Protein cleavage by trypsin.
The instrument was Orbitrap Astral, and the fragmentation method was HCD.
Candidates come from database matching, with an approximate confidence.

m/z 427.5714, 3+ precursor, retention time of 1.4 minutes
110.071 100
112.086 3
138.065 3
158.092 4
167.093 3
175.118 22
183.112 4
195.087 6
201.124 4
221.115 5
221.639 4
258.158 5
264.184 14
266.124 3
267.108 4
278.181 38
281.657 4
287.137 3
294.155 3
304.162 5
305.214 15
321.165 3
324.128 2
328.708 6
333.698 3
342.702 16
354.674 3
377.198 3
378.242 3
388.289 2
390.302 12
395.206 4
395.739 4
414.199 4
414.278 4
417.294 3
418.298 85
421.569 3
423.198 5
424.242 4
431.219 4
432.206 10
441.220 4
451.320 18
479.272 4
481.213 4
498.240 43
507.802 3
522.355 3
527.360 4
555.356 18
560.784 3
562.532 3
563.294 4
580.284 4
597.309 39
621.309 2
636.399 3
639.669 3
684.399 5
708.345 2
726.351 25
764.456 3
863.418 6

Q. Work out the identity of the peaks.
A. 110.071 is imm. H; 112.086 is imm. R-NH3; 158.092 is y_1-NH3; 167.093 is int. GH-CO; 175.118 is y_1; 195.087 is int. GH; 221.115 is y_3 2+; 267.108 is int. HE; 278.181 is b_2 2+; 287.137 is y_2-NH3; 294.155 is int. VGH; 304.162 is y_2; 305.214 is tag ion; 324.128 is int. GHE; 333.698 is b_3-H2O 2+; 342.702 is b_3 2+; 354.674 is y_6-H2O 2+; 390.302 is a_1; 418.298 is b_1; 421.569 is p-H2O 3+; 423.198 is y_7-H2O 2+; 432.206 is y_7 2+; 441.220 is y_3; 481.213 is y_4-NH3; 498.240 is y_4; 527.360 is a_2; 555.356 is b_2; 580.284 is y_5-NH3; 597.309 is y_5; 684.399 is b_3; 708.345 is y_6-H2O; 726.351 is y_6; 863.418 is y_7

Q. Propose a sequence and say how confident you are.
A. [TMTpro]-LHEVGHER (prob. 99%)

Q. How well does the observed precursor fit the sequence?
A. Since the calculated m/z is 427.5725, the error works out to -2.7 ppm.